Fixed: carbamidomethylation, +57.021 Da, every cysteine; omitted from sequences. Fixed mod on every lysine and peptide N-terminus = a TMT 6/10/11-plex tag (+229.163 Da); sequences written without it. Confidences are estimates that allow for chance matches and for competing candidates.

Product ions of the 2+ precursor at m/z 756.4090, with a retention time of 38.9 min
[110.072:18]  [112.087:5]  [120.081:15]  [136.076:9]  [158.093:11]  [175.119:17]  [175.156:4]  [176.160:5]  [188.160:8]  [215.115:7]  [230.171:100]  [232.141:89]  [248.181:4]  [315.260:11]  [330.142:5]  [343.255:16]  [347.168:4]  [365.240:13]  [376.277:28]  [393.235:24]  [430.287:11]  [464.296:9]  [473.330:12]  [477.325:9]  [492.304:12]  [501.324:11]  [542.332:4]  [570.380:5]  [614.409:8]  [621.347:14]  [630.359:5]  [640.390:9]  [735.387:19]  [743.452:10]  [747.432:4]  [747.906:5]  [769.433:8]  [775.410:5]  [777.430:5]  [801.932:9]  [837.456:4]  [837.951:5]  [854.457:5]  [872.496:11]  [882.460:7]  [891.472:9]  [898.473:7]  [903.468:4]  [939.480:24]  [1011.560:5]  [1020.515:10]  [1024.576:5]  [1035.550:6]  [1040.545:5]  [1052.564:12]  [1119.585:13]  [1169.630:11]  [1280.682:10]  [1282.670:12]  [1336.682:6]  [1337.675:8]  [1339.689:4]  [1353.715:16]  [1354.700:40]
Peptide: YVENFGLIDGR
Confidence in the match: high, 99%
Precursor mass error: +3.4 ppm; Intensity explained: 55%; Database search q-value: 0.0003; Source protein: Signal peptidase complex subunit 2 (SPCS2, Q15005); Position in protein: 74-84; Order taken from the database: none
Explained peaks: 230.171 is whole tag, 232.141 is y2, 393.235 is b1, 939.480 is b6, 735.387 is b4, 175.119 is y1, 120.081 is immonium F, 621.347 is b3, 365.240 is a1, 1119.585 is y10, 492.304 is b2, 1052.564 is b7, 158.093 is y1-NH3, 1280.682 is b9, 1020.515 is y9, 136.076 is immonium Y, 891.472 is y8, 882.460 is b5, 215.115 is y2-NH3, 112.087 is immonium R-NH3, 630.359 is y6, 777.430 is y7, 330.142 is y3-NH3, 1024.576 is a7, 347.168 is y3

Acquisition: The sample originates from Homo sapiens. Experimental condition: run type: fraction series; material: synovial tissue; mixed groups: rheumatoid arthritis pools and osteoarthritis pools; extract: high pH reversed-phase peptide fraction. Peptides were generated by digestion with trypsin. The peptide ions were fragmented by HCD; the mass spectrometer was Q Exactive.